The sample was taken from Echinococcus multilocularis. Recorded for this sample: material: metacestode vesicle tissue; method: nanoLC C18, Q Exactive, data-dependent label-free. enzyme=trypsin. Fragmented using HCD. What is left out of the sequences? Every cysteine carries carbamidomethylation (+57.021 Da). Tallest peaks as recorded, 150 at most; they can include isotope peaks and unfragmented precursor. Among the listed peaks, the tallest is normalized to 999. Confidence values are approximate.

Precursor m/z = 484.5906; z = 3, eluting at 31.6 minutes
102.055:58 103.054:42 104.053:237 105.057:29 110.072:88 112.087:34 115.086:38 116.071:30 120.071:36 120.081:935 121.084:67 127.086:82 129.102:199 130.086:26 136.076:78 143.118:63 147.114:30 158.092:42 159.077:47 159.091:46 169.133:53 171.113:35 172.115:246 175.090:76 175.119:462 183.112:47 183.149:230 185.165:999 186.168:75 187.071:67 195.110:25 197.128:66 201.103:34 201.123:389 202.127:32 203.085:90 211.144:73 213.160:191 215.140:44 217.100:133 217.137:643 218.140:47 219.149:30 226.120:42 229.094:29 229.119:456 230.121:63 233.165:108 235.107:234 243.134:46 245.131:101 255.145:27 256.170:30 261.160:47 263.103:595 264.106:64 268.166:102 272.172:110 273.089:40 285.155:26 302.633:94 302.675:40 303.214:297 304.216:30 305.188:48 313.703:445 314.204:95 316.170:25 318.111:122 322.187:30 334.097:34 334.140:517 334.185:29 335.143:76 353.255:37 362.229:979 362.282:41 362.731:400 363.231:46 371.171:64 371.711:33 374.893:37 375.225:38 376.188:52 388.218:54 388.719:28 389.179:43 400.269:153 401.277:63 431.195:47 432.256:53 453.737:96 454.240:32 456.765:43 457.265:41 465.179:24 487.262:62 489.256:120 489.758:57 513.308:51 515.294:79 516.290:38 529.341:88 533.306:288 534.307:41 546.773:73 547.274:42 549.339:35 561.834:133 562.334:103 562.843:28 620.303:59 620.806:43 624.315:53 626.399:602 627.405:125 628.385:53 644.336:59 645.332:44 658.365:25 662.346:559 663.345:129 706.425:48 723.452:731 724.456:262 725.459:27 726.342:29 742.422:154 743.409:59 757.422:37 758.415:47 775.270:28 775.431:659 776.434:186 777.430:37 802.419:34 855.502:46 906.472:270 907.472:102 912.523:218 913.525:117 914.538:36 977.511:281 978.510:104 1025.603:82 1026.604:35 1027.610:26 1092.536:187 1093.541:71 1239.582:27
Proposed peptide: VIFDAMLETEKR, confident, 99%
Modifications: none; Chemical formula: C64H106N16O20S; Precursor error: +0.7 ppm; Matched intensity: 41%; Cleavages seen: 10 of 11; Protein: Eukaryotic translation initiation factor 3 (EmuJ_000117100, A0A087VZ29); Protein's organism: Echinococcus multilocularis; Measured neutral mass: 1450.750 Da
Annotation:
102.055	imm E
104.053	imm M
105.057	imm M M+1
112.087	imm R-NH3
120.081	imm F
121.084	imm F M+1
158.092	y1-NH3
175.119	y1
185.165	a2
186.168	a2 M+1
213.160	b2
303.214	y2
304.216	y2 M+1
316.170	internal AML
318.111	internal DAM
334.140	internal FDA
335.143	internal FDA M+1
376.188	internal IFD
388.218	y6(2+)
388.719	y6(2+) M+1
431.195	internal DAML
432.256	y3
453.737	y7(2+)
454.240	y7(2+) M+1
465.179	internal FDAM
489.256	y8(2+)
489.758	y8(2+) M+1
515.294	y4-H2O
533.306	y4
534.307	y4 M+1
546.773	y9(2+)
547.274	y9(2+) M+1
620.303	y10(2+)
620.806	y10(2+) M+1
644.336	y5-H2O
662.346	y5
663.345	y5 M+1
757.422	y6-H2O
775.431	y6
776.434	y6 M+1
777.430	y6 M+2
906.472	y7
907.472	y7 M+1
977.511	y8
978.510	y8 M+1
1092.536	y9
1093.541	y9 M+1
Another precursor seems to contribute: VEVPLGINIDKPR (3+, m/z 483.95): b2 229.119, y2 272.172, y3 400.269, y6 742.422, y7 855.502, y8 912.523, y9 1025.603